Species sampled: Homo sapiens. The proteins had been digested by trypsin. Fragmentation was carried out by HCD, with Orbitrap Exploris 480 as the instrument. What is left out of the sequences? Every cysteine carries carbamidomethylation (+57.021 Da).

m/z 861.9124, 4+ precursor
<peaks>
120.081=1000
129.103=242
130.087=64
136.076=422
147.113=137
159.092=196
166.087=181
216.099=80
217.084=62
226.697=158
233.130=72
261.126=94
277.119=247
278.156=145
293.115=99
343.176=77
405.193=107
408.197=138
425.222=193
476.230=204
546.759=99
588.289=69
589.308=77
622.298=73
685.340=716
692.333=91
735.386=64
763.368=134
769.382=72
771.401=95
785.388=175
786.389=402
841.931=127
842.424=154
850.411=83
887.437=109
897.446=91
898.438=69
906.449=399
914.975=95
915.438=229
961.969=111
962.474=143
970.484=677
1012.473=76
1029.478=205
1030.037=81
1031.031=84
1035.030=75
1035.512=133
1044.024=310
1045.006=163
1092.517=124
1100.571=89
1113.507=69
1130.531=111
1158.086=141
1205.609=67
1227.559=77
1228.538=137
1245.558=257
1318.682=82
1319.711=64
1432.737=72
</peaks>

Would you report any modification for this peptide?
No, nothing to report.

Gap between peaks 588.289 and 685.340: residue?
Peak-to-peak difference 97.051; matches proline (P), residue mass 97.053.

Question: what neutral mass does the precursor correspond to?
Mass (neutral) 3443.620 Da, computed as (m/z − 1.00728) × 4.

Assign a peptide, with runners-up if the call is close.
KASFEEASNQLINHIEQFLDTNETPYFMK, 99%

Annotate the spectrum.
m/z 147.113: y1
m/z 278.156: y2
m/z 425.222: y3
m/z 588.289: y4
m/z 685.340: y5
m/z 343.176: y5^2+
m/z 786.389: y6
m/z 915.438: y7
m/z 1029.478: y8
m/z 1130.531: y9
m/z 1245.558: y10
m/z 692.333: b6
m/z 763.368: b7
m/z 850.411: b8
m/z 1092.517: b10
m/z 546.759: b10^2+
m/z 1205.609: b11
m/z 1318.682: b12
m/z 1432.737: b13
m/z 785.388: b14^2+
m/z 841.931: b15^2+
m/z 906.449: b16^2+
m/z 970.484: b17^2+
m/z 1044.024: b18^2+
m/z 1100.571: b19^2+
m/z 1158.086: b20^2+
m/z 129.103: y1-18
m/z 130.087: y1-17
m/z 261.126: y2-17
m/z 408.197: y3-17
m/z 1113.507: y9-17
m/z 1227.559: y10-18
m/z 1228.538: y10-17
m/z 897.446: b16-18^2+
m/z 961.969: b17-17^2+
m/z 1035.030: b18-18^2+
m/z 1035.512: b18-17^2+
m/z 216.099: int(TN)
m/z 217.084: int(DT)
m/z 277.119: int(FE)
m/z 120.081: immonium F
m/z 136.076: immonium Y
m/z 962.474: b17-17^2+ iso1

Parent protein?
X-ray repair cross-complementing protein 5 (XRCC5, P13010), residues 606 to 634.

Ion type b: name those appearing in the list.
b6, b7, b8, b10, b11, b12, b13, b14, b15, b16, b17, b18, b19 and b20.